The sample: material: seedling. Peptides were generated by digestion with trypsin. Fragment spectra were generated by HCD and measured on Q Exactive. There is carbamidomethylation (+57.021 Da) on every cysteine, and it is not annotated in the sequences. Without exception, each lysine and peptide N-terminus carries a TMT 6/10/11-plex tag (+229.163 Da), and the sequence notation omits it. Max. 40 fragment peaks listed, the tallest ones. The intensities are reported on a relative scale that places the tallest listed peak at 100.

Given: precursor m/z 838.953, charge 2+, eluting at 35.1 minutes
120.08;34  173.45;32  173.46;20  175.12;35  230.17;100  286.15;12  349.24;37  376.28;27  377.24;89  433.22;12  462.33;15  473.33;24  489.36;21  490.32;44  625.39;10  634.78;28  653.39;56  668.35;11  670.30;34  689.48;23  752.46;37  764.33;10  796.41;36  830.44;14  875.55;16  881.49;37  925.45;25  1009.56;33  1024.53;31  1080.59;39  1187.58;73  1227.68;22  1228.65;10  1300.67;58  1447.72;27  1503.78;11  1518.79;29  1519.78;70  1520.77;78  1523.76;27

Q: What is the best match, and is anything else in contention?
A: FIYVEQAFFQR (99%)

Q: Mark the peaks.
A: 230.17 is intact tag, 377.24 is b1, 1187.58 is y9, 1300.67 is y10, 653.39 is b3, 490.32 is b2, 1080.59 is b7, 752.46 is b4, 881.49 is b5, 349.24 is a1, 796.41 is y6, 175.12 is y1, 120.08 is imm(F), 1009.56 is b6, 1024.53 is y8, 925.45 is y7, 1227.68 is b8, 462.33 is a2, 830.44 is parent-NH3^2, 286.15 is y2-NH3, 433.22 is y3-NH3, 668.35 is y5, 625.39 is a3

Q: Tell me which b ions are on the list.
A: b1, b2, b3, b4, b5, b6, b7 and b8.

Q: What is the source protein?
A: Probable alpha-mannosidase At5g13980 (At5g13980, Q8LPJ3), residues 90 to 100; number of other genes with the same peptide: 4.

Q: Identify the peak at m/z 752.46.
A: Peak m/z 752.46 -> b4: the first 4 residues (FIYV), charge 1+.

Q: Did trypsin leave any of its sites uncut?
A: Zero missed sites.